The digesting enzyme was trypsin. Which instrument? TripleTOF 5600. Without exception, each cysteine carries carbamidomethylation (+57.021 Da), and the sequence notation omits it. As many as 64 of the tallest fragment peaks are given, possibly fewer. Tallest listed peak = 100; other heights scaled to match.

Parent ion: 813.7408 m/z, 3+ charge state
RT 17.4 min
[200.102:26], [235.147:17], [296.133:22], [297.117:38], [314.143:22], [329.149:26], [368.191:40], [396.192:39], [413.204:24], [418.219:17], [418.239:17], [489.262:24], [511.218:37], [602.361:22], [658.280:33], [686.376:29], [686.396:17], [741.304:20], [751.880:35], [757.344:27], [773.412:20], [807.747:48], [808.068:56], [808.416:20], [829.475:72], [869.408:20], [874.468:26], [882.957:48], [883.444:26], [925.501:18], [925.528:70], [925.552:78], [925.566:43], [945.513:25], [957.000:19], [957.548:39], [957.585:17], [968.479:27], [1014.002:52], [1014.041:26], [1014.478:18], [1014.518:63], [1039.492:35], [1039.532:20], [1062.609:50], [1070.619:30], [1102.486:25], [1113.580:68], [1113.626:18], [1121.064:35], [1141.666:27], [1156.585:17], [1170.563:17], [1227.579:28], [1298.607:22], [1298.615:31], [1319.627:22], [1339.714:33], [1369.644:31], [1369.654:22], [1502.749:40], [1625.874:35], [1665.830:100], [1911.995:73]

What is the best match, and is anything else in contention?
QANVDFVYYGGYHPELGQILR
Estimated probability: 99%

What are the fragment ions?
y14 1665.830 | y8 925.552 | y16 1911.995 | precursor-17^3 808.068 | y17^2 1014.002 | y9 1062.609 | precursor-18^3 807.747 | y15^2 882.957 | y13 1502.749 | b4-17 396.192 | b3-17 297.117 | b5-17 511.218 | y13^2 751.880 | b6-17 658.280 | y12 1339.714 | b7-17 757.344 | b2 200.102 | b3 314.143 | b3-18 296.133

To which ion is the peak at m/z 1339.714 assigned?
m/z 1339.714 is labelled y12, which refers to the last 12 residues (GGYHPELGQILR), charge 1+.

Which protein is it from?
L-leucine-binding protein /L-isoleucine-binding protein /L-valine-binding protein (SAMN05444505_101167, A0AB37ZE62), residues 218 to 238 (not unique: other genes encoding it, 6).

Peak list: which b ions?
b2 and b3.

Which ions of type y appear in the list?
y8, y9, y12, y13, y14, y15, y16 and y17.